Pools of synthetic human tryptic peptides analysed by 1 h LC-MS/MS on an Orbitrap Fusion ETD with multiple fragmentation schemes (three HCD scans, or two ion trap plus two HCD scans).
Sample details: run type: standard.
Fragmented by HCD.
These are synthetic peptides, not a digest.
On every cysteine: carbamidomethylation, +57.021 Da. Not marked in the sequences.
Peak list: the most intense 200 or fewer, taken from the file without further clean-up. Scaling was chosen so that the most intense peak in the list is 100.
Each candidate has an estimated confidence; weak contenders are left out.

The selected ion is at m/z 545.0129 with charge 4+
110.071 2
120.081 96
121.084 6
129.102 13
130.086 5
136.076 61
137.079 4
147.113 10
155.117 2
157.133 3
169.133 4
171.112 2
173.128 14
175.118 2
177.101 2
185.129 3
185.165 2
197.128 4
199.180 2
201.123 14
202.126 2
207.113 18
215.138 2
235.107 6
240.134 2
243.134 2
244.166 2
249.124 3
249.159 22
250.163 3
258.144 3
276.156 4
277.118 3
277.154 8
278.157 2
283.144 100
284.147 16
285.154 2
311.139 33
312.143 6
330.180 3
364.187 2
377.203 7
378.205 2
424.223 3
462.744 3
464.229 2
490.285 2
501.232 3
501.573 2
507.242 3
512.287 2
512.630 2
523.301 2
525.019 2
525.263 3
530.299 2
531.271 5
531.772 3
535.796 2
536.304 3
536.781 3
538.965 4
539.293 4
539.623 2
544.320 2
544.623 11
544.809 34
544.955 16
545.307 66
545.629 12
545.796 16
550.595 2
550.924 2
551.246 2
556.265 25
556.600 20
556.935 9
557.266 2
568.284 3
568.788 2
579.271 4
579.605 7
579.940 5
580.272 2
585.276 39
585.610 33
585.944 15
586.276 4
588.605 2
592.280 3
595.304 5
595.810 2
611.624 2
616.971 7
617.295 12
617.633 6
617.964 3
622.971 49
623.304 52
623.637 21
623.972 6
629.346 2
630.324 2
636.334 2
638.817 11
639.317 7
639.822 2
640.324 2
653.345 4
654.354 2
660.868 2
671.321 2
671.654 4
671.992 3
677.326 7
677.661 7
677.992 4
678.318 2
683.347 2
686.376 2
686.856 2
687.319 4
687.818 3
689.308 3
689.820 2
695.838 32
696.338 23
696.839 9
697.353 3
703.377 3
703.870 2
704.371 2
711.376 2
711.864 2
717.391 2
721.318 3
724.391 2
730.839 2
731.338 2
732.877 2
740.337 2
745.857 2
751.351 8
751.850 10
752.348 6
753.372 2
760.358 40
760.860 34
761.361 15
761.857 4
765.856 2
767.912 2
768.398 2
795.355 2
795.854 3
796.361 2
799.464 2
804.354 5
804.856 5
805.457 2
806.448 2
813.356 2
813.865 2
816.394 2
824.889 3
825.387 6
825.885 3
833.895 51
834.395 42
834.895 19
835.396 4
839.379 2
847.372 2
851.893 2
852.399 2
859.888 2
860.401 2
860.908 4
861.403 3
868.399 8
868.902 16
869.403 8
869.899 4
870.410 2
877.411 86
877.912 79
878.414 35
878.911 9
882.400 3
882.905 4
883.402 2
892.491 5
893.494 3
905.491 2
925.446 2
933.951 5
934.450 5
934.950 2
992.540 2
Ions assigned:
147.113 → y1 +K
276.156 → y2 +E
377.203 → y3 +T
490.285 → y4 +I
653.345 → y5 +Y
462.744 → y7++ +RD
531.271 → y8++ +H
595.304 → y9++ +Q
638.817 → y10++ +S
695.838 → y11++ +N
464.229 → y11+++
760.358 → y12++ +E
507.242 → y12+++
833.895 → y13++ +F
556.265 → y13+++
877.411 → y14++ +S
585.276 → y14+++
933.951 → y15++ +L
622.971 → y15+++
677.326 → y16+++ +Y
311.139 → b2 +FY
424.223 → b3 +L
129.102 → y1-H2O
130.086 → y1-NH3
258.144 → y2-H2O
751.351 → y6-NH3
687.319 → y11-NH3++
751.850 → y12-NH3++
824.889 → y13-H2O++
825.387 → y13-NH3++
868.399 → y14-H2O++
868.902 → y14-NH3++
925.446 → y15-NH3++
283.144 → a2
173.128 → int. LS-CO
197.128 → int. IT-H2O
201.123 → int. LS
207.113 → int. SF-CO
215.138 → int. IT
235.107 → int. SF
249.124 → int. FE-CO
249.159 → int. YL-CO
277.118 → int. FE
277.154 → int. YL
364.187 → int. YLS
378.205 → int. YIT
110.071 → immonium H
120.081 → immonium F
136.076 → immonium Y
121.084 → immonium F 13C
137.079 → immonium Y 13C
202.126 → int. LS 13C
250.163 → int. YL-CO 13C
278.157 → int. YL 13C
284.147 → a2 13C
312.143 → b2 13C
531.772 → y8++ 13C
556.600 → y13+++ 13C
556.935 → y13+++ 13C2
557.266 → y13+++ 13C3
585.610 → y14+++ 13C
585.944 → y14+++ 13C2
586.276 → y14+++ 13C3
595.810 → y9++ 13C
623.304 → y15+++ 13C
623.637 → y15+++ 13C2
623.972 → y15+++ 13C3
639.317 → y10++ 13C
639.822 → y10++ 13C2
640.324 → y10++ 13C3
677.661 → y16+++ 13C
677.992 → y16+++ 13C2
687.818 → y11-NH3++ 13C
696.338 → y11++ 13C
696.839 → y11++ 13C2
752.348 → y12-NH3++ 13C
760.860 → y12++ 13C
761.361 → y12++ 13C2
761.857 → y12++ 13C3
825.885 → y13-NH3++ 13C
834.395 → y13++ 13C
834.895 → y13++ 13C2
835.396 → y13++ 13C3
869.403 → y14-NH3++ 13C
869.899 → y14-NH3++ 13C2
877.912 → y14++ 13C
878.414 → y14++ 13C2
878.911 → y14++ 13C3
934.450 → y15++ 13C
934.950 → y15++ 13C2
Best match: FYLSFENSQHRDYITEK - 99%
Precursor mass error: -0.0 ppm
Precursor neutral mass: 2176.022 Da